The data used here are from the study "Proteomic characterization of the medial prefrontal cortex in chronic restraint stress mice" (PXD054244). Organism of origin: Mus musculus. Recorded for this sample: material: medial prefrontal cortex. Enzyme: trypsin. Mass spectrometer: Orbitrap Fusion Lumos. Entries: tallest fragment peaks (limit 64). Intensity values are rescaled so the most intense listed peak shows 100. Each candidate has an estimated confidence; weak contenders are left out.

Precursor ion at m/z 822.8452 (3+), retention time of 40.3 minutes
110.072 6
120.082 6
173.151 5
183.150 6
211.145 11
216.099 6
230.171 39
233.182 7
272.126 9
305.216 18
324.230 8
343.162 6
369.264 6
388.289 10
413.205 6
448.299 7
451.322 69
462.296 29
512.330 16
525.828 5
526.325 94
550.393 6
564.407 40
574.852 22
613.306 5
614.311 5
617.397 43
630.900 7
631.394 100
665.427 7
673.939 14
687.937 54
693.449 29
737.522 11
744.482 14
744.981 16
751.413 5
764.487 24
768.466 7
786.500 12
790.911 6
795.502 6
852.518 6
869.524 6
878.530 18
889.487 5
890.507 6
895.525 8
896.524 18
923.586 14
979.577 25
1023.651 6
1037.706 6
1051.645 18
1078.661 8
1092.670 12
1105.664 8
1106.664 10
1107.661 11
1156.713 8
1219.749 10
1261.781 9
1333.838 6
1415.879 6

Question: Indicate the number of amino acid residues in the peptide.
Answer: Residue count: 14.

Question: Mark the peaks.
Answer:
451.322: y1+
564.407: y2+
693.449: y3+
764.487: y4+
878.530: y5+
979.577: y6+
1092.670: y7+
1415.879: y10+
737.522: b1+
369.264: b1++
923.586: b3+
462.296: b3++
1051.645: b4+
526.325: b4++
574.852: b5++
1261.781: b6+
631.394: b6++
687.937: b7++
744.482: b8++
1023.651: a4+
183.150: internal PL-CO
211.145: internal PL
216.099: internal TN
324.230: internal PLL
305.216: tag ion
744.981: b8++ isotope

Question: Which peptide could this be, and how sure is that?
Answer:
  [+304.2071]-K[+304.2071]GEQPLLLTNAELK[+304.2071]	near certain, 99%

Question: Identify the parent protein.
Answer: Solute carrier family 22 member 23 (Slc22a23, Q3UHH2), residues 649 to 662.

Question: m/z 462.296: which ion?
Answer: Peak at m/z 462.296, assigned b3++: the first 3 residues (KGE), charge 2+.

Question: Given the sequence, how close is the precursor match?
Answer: Calculated m/z: 822.8419; error: +4.0 ppm.